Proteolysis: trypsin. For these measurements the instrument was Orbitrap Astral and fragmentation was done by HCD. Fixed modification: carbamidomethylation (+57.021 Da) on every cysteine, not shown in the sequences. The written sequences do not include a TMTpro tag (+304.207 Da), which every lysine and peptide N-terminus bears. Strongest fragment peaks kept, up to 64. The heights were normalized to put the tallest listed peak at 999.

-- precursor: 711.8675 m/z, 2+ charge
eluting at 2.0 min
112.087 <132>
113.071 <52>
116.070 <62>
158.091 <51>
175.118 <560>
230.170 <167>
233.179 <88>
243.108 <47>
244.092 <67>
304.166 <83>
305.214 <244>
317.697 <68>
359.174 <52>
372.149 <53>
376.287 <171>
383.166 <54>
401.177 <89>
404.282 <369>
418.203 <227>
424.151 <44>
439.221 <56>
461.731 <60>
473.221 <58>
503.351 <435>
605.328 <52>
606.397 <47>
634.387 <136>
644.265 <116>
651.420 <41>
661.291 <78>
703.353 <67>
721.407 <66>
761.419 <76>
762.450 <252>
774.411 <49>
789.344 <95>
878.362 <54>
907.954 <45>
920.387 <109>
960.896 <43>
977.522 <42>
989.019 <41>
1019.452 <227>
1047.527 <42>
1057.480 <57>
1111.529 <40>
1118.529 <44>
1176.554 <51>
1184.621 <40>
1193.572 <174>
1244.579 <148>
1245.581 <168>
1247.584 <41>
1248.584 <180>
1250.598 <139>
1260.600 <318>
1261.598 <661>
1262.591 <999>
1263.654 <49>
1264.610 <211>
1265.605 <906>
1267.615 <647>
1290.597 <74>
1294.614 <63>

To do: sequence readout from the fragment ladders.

Neutral mass 1421.720 Da (precursor m/z 711.8675, 2+).

y series | from C-terminus | start H2O + H+ (19.018):
y1 175.118: +156.100 = R
y2 304.166: +129.048 = E
y3 418.203: +114.037 = N
y5 661.291: +243.088 = a gap that could be D + Q, or E + N, or G + W
y6 789.344: +128.053 = Q
y7 920.387: +131.043 = M
y8 1019.452: +99.065 = V
Interval from the last y ion to the full peptide (MH+): 403.28 = V with the terminal +304.21

In the b series, reading runs from the N-terminus and begins at a proton (1.007):
b1 404.282: +403.275 = V with the terminal +304.21
b2 503.351: +99.069 = V
b3 634.387: +131.036 = M
b4 762.450: +128.063 = Q

These singly charged ions give only part of the sequence: VVMQ(243.088 Da)NER.

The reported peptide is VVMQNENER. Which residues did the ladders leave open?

243.088: NE, 243.086 by calculation
Calculated mass 1421.726 Da; observed 1421.720 Da.

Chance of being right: 0.99
Fragment annotation: 112.087 (immonium R-NH3), 158.091 (y1-NH3), 175.118 (y1), 304.166 (y2), 305.214 (intact tag), 359.174 (internal VMQ), 372.149 (internal QNE), 376.287 (a1), 401.177 (y3-NH3), 404.282 (b1), 418.203 (y3), 503.351 (b2), 606.397 (a3), 634.387 (b3), 644.265 (y5-NH3), 661.291 (y5), 703.353 (parent-NH3 2+), 762.450 (b4), 789.344 (y6), 920.387 (y7), 1019.452 (y8)